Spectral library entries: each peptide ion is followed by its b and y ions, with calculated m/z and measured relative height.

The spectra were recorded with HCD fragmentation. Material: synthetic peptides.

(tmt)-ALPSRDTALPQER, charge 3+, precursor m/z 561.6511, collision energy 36
- 175.119 = 80 [y1]
- 265.140 = 15 [y4^2]
- 301.207 = 22 [b1]
- 304.162 = 6 [y2]
- 321.682 = 2 [y5^2]
- 377.742 = 16 [b5^2]
- 414.291 = 56 [b2]
- 432.220 = 5 [y3]
- 435.256 = 38 [b6^2]
- 485.780 = 7 [b7^2]
- 511.344 = 2 [b3]
- 521.298 = 34 [b8^2]
- 529.273 = 85 [y4]
- 543.289 = 4 [y9^2]
- 577.840 = 100 [b9^2]
- 586.805 = 2 [y10^2]
- 598.376 = 12 [b4]
- 626.367 = 11 [b10^2]
- 635.331 = 18 [y11^2]
- 642.357 = 24 [y5]
- 690.396 = 37 [b11^2]
- 691.873 = 14 [y12^2]
- 713.394 = 28 [y6]
- 754.917 = 42 [b12^2]
- 814.442 = 36 [y7]
- 929.469 = 27 [y8]
- 970.552 = 3 [b7]
- 1041.589 = 4 [b8]
- 1154.673 = 8 [b9]

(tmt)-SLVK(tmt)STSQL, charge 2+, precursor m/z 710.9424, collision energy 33
- 260.160 = 3 [y2]
- 317.202 = 20 [b1]
- 347.193 = 2 [y3]
- 430.286 = 16 [b2]
- 443.810 = 25 [b4^2]
- 487.326 = 15 [b5^2]
- 529.355 = 18 [b3]
- 537.850 = 36 [b6^2]
- 581.366 = 41 [b7^2]
- 645.395 = 100 [b8^2]
- 886.613 = 4 [b4]
- 892.530 = 16 [y6]
- 973.645 = 2 [b5]
- 991.599 = 10 [y7]
- 1074.692 = 2 [b6]
- 1104.683 = 8 [y8]
- 1161.724 = 3 [b7]

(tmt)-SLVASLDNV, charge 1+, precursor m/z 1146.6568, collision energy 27
- 317.202 = 9 [b1]
- 430.286 = 31 [b2]
- 529.355 = 76 [b3]
- 600.392 = 67 [b4]
- 618.309 = 3 [y6]
- 687.424 = 52 [b5]
- 717.378 = 2 [y7]
- 800.508 = 37 [b6]
- 830.462 = 2 [y8]
- 915.535 = 100 [b7]
- 1029.578 = 34 [b8]

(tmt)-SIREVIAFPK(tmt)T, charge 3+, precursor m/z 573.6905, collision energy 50
- 287.692 = 5 [y3^2]
- 293.697 = 88 [b3^2]
- 317.202 = 81 [b1]
- 358.219 = 95 [b4^2]
- 407.753 = 59 [b5^2]
- 430.286 = 61 [b2]
- 453.287 = 5 [y6^2]
- 464.295 = 50 [b6^2]
- 477.323 = 52 [y2]
- 499.813 = 41 [b7^2]
- 573.348 = 9 [b8^2]
- 574.376 = 100 [y3]
- 586.387 = 16 [b3]
- 715.430 = 16 [b4]
- 721.445 = 12 [y4]
- 792.482 = 6 [y5]
- 814.498 = 22 [b5]
- 927.582 = 17 [b6]
- 998.620 = 20 [b7]
- 1145.688 = 3 [b8]

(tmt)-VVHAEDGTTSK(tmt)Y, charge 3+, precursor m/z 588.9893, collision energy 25
- 182.081 = 10 [y1]
- 283.187 = 44 [b3^2]
- 318.705 = 40 [b4^2]
- 364.213 = 9 [y4^2]
- 383.226 = 100 [b5^2]
- 428.307 = 6 [b2]
- 440.740 = 82 [b6^2]
- 469.251 = 59 [b7^2]
- 519.775 = 88 [b8^2]
- 539.339 = 24 [y2]
- 565.366 = 24 [b3]
- 570.298 = 32 [b9^2]
- 600.801 = 7 [y9^2]
- 613.814 = 13 [b10^2]
- 626.371 = 84 [y3]
- 636.403 = 12 [b4]
- 727.419 = 78 [y4]
- 828.466 = 21 [y5]
- 885.488 = 28 [y6]
- 1000.515 = 25 [y7]
- 1129.557 = 13 [y8]

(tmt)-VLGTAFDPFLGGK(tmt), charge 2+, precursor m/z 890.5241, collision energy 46
- 329.239 = 100 [b1]
- 376.276 = 19 [y1]
- 433.297 = 18 [y2]
- 442.323 = 39 [b2]
- 490.319 = 43 [y3]
- 499.344 = 35 [b3]
- 600.392 = 40 [b4]
- 603.403 = 25 [y4]
- 671.429 = 23 [b5]
- 750.471 = 9 [y5]
- 818.497 = 6 [b6]
- 847.524 = 38 [y6]
- 933.524 = 28 [b7]
- 962.551 = 2 [y7]

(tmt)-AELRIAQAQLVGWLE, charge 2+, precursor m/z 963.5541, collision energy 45
- 148.060 = 16 [y1]
- 261.145 = 14 [y2]
- 301.207 = 18 [b1]
- 430.250 = 35 [b2]
- 506.311 = 19 [b7^2]
- 541.830 = 21 [b8^2]
- 543.334 = 15 [b3]
- 605.859 = 100 [b9^2]
- 662.401 = 20 [b10^2]
- 699.435 = 7 [b4]
- 740.446 = 5 [b12^2]
- 883.556 = 8 [b6]
- 1011.615 = 6 [b7]
- 1082.652 = 9 [b8]
- 1210.711 = 9 [b9]